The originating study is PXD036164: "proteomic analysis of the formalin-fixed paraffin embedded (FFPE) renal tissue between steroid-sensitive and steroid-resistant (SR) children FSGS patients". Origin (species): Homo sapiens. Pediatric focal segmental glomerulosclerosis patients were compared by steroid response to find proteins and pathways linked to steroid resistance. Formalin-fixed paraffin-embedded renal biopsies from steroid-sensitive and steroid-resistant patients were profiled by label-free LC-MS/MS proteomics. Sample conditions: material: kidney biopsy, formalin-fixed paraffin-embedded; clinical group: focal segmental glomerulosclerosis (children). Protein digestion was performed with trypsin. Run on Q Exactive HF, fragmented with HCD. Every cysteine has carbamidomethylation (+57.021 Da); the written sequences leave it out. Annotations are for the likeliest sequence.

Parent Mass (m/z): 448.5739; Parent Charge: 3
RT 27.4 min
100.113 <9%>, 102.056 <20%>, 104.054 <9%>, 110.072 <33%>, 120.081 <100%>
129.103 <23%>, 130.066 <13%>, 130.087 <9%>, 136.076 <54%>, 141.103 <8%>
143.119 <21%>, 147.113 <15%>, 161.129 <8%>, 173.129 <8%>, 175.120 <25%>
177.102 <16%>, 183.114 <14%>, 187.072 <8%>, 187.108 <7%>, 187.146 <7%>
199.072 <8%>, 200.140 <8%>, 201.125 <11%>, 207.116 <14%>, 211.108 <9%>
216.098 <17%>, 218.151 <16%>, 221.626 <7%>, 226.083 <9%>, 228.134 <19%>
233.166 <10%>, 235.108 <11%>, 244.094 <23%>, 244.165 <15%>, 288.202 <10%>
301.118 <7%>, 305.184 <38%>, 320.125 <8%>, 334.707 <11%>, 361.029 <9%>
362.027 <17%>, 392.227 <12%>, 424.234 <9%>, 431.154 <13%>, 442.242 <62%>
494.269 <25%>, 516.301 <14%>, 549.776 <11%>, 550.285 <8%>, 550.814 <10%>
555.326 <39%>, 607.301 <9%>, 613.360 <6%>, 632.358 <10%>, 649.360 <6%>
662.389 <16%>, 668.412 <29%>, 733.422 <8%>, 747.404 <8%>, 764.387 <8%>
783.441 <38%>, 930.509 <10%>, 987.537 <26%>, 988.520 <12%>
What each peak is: none made
Hits: unidentified
Observed mass: 1342.700 Da